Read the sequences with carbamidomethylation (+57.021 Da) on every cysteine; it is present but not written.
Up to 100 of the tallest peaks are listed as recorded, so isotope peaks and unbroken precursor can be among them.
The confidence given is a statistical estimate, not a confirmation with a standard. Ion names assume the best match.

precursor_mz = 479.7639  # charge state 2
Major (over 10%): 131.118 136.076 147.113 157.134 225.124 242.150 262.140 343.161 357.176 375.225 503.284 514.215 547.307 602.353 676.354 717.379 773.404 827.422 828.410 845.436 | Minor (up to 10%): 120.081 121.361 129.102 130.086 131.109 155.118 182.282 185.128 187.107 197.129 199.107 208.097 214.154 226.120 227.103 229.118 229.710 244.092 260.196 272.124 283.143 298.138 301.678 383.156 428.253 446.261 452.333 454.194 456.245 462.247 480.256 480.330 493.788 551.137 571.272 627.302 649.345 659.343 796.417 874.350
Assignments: y1 +K (147.113), y2 +D (262.140), y3 +L (375.225), y4 +A (446.261), y5 +G (503.284), y6 +V (602.353), y6++ (301.678), y7 +D (717.379), y8 +Q (845.436), b2 +LQ (242.150), b3 +D (357.176), b4 +V (456.245), y1-H2O (129.102), y1-NH3 (130.086), y4-H2O (428.253), y8-H2O (827.422), y8-NH3 (828.410), b2-NH3 (225.124), a2 (214.154), internal AL-CO (157.134), internal AL (185.128), internal LD (229.118), internal QD (244.092), internal DVG (272.124), internal QDV (343.161)
Interpretation: LQDVGALDK
Match confidence: 0.99
Formula: C41H71N11O15 | Precursor error: +0.1 ppm | Neutral mass: 957.513 Da | Order taken from the database: none

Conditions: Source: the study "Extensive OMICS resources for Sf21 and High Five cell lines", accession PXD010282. Species listed for the study: Spodoptera frugiperda and Trichoplusia ni. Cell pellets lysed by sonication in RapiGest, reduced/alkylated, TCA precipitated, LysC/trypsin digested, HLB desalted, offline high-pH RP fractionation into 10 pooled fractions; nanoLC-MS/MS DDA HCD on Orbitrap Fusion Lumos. Proteins were proteolysed with trypsin. Processing: isotope clusters collapsed and converted to charge 1; other peaks left as measured.